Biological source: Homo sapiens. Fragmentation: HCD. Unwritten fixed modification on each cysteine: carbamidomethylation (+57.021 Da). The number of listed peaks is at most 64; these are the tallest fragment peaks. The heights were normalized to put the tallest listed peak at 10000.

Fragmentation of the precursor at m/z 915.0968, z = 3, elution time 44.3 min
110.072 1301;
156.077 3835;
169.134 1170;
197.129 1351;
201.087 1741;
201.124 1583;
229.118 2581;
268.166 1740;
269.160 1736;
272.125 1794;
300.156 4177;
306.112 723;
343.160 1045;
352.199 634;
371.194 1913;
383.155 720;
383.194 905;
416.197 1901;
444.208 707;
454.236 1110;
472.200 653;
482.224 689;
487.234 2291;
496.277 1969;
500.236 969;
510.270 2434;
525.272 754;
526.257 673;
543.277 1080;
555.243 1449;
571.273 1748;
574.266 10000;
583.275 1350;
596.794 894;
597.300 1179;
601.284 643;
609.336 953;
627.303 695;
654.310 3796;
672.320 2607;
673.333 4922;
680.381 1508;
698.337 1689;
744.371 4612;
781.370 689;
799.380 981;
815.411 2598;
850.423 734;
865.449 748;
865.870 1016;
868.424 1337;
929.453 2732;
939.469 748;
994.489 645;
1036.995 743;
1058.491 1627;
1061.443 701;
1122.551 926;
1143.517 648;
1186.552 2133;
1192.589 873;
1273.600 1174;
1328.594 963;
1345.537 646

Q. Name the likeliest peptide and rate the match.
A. VEAAEATPVALDSDTSGAENAAVSAM(+15.99)LH
Conf.: 99%

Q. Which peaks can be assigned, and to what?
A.
574.266	y5
673.333	y6
744.371	y7
300.156	b3
156.077	y1
654.310	b7-18
929.453	y9
672.320	b7
815.411	y8
229.118	b2
510.270	y5-64
487.234	y4
1186.552	y12
496.277	int PVALD
371.194	b4
416.197	y3
272.125	int EAA
571.273	b6
201.087	int EA
268.166	int PVA
269.160	y2
1058.491	y10
201.124	a2
197.129	int PV
110.072	imm. H
169.134	int PV-28
543.277	a6
343.160	int AAEA
500.236	b5
609.336	y6-64
1122.551	y12-64
865.449	y9-64
850.423	b9-18
306.112	int SAM(+15.99)
482.224	b5-18
994.489	y10-64
352.199	y3-64

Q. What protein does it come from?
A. Coiled-coil domain-containing protein 97 (CCDC97, Q96F63), residues 41 to 68.